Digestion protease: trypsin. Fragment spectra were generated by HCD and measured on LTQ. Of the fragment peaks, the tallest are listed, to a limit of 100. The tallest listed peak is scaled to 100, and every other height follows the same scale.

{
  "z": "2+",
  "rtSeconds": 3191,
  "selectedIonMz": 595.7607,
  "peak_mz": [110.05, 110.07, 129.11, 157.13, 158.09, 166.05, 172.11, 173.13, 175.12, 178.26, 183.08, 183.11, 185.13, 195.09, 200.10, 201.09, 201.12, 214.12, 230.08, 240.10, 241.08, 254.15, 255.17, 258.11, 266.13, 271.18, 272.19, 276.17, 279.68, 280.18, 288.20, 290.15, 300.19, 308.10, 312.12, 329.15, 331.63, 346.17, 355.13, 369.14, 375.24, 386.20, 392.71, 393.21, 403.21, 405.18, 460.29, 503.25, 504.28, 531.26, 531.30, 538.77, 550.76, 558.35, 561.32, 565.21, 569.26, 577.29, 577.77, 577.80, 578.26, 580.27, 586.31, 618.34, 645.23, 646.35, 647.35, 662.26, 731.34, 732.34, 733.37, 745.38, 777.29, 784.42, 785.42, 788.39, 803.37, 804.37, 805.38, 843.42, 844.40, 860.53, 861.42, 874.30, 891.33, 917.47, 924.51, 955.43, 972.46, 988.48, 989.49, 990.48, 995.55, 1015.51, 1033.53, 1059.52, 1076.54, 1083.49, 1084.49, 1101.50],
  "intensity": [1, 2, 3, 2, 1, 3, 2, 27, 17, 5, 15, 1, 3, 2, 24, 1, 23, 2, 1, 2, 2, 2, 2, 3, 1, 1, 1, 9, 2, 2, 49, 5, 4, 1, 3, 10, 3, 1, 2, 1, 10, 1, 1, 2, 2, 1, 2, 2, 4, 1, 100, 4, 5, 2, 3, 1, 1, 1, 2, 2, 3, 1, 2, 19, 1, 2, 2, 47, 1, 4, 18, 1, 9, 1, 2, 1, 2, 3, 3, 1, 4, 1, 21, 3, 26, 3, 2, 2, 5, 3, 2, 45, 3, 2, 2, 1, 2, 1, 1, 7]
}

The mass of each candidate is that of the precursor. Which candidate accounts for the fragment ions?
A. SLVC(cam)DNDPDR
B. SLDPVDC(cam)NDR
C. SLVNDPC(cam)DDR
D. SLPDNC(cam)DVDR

Option C.

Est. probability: 0.99
Peak identities:
m/z 662.26: y5
m/z 173.13: a2
m/z 891.33: y7
m/z 201.12: b2
m/z 175.12: y1
m/z 329.15: int. VND
m/z 777.29: y6
m/z 290.15: y2
m/z 300.19: b3
m/z 874.30: y7-NH3
m/z 331.63: y5(2+)
m/z 183.11: b2-H2O
m/z 158.09: y1-NH3
m/z 565.21: y4
m/z 405.18: y3
m/z 645.23: y5-NH3